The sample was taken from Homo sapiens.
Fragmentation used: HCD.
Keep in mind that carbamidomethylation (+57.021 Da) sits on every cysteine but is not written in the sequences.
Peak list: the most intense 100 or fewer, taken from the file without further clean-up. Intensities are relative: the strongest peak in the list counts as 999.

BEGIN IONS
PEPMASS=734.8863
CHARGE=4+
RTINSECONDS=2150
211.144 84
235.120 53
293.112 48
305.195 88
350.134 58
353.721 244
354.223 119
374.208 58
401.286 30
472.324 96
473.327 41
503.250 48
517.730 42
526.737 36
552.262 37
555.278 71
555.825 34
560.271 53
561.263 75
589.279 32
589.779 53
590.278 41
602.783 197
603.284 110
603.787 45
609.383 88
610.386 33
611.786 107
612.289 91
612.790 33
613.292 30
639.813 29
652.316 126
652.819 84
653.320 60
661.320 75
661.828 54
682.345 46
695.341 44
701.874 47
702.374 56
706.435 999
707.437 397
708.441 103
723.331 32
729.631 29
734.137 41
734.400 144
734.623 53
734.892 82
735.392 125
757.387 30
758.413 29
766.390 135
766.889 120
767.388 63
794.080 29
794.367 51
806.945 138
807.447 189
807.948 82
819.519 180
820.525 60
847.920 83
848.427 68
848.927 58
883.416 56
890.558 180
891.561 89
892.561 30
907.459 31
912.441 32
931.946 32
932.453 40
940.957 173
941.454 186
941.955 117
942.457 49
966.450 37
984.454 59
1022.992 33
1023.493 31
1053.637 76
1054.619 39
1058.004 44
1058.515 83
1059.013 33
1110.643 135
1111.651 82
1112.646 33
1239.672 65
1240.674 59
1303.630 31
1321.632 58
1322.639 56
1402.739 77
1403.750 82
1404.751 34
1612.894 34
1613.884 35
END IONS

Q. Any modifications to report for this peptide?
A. No, there is none to report.

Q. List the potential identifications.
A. IVMDSGDGVTHIVPIYEGYALPHAILR (confident)

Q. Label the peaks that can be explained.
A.
PI internal 211.14
PH internal 235.12
YE internal 293.11
y5(2+) 305.20
YEG internal 350.13
y6(2+) 353.72
y6(2+) isotope 354.22
PIY internal 374.21
y3 401.29
y4 472.32
y4 isotope 473.33
PIYE internal 503.25
y10(2+) 555.83
PIYEG internal 560.27
y5 609.38
y5 isotope 610.39
y12(2+) 701.87
y12(2+) isotope 702.37
y6 706.44
y6 isotope 707.44
y6 2nd isotope 708.44
PIYEGY internal 723.33
parent(4+) 734.89
y13(2+) 758.41
y14(2+) 806.95
y14(2+) isotope 807.45
y14(2+) 2nd isotope 807.95
y7 819.52
y7 isotope 820.53
y8 890.56
y8 isotope 891.56
y8 2nd isotope 892.56
y10 1110.64
y10 isotope 1111.65
y10 2nd isotope 1112.65
y11 1239.67
y11 isotope 1240.67
y12 1402.74
y12 isotope 1403.75
y12 2nd isotope 1404.75
y14 1612.89
y14 isotope 1613.88

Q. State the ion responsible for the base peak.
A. You are looking at y6 at m/z 706.435, which corresponds to the last 6 residues (PHAILR), charge 1+.